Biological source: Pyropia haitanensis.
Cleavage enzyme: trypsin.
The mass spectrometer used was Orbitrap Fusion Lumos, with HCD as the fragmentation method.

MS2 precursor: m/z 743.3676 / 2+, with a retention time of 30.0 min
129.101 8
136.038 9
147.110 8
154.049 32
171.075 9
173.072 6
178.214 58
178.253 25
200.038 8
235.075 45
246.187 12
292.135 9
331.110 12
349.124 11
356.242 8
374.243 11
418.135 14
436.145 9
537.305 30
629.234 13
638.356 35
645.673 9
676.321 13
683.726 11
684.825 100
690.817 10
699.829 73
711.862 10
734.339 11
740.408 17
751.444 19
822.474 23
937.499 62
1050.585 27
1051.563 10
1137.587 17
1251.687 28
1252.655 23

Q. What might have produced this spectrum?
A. SM[Oxidation]NSIDAITYQVK
How sure: 99%

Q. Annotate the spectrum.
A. 147.110 y1, 171.075 b2-CH4SO, 235.075 b2, 331.110 b3-H2O, 349.124 b3, 374.243 y3, 418.135 b4-H2O, 436.145 b4, 537.305 y4, 638.356 y5, 751.444 y6, 822.474 y7, 937.499 y8, 1050.585 y9

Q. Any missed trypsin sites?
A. None present.

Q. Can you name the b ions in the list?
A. b2, b3 and b4.